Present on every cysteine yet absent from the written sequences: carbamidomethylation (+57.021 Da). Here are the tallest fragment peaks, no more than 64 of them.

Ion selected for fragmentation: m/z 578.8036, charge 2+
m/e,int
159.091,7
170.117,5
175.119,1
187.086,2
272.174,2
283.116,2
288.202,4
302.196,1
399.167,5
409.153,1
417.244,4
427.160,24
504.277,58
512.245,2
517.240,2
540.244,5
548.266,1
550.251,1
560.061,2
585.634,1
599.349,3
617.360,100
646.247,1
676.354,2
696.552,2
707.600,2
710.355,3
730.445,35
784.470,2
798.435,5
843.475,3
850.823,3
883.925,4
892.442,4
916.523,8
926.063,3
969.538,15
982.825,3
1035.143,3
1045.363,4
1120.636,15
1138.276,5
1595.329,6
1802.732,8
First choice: (pyro)-QEWLLSELR
Confidence: 0.95
Other possibilities: n/a
Modified residues: cyclisation to pyroglutamate on the N-terminus; Precursor error: +0.2 ppm; Matched intensity: 69%; Backbone bonds with an ion: 7 of 8; Measured neutral mass: 1155.593 Da
Peak annotations:
m/z 175.119: y1
m/z 288.202: y2
m/z 417.244: y3
m/z 504.277: y4
m/z 617.360: y5
m/z 730.445: y6
m/z 916.523: y7
m/z 427.160: b3
m/z 540.244: b4
m/z 599.349: y5-H2O
m/z 409.153: b3-H2O
m/z 399.167: a3
m/z 159.091: immonium W

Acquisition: Biological source: Physcomitrium patens. Cleavage enzyme: trypsin. MS used: LTQ Orbitrap Velos.